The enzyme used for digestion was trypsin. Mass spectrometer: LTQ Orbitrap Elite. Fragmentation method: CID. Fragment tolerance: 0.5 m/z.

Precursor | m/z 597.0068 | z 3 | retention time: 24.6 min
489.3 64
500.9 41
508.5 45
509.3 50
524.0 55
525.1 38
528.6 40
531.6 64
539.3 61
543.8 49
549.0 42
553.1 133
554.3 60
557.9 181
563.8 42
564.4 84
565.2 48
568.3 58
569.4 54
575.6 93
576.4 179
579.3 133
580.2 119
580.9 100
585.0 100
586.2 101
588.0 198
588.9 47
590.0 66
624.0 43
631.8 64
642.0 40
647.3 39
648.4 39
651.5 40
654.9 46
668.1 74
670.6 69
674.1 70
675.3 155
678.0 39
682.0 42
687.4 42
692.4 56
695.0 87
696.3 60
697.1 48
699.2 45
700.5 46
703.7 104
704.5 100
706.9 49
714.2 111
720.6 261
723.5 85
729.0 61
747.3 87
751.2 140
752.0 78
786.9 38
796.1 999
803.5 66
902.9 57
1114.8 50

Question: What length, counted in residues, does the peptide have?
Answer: Its length is 16 residues.

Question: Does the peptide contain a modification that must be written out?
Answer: Negative.

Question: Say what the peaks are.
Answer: y4 (489.3) | y5 (576.4) | y6 (675.3) | y14^2+ (796.1) | b10 (1114.8) | b10^2+ (557.9) | b7-H2O (723.5)

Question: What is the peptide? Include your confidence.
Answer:
- VVSDIRAPYLVSSQVR 99%

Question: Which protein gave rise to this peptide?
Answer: PB1 domain-containing protein (MHJ_0662, Q4A926, Mesomycoplasma hyopneumoniae), residues 485 to 500.

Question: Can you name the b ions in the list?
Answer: b10.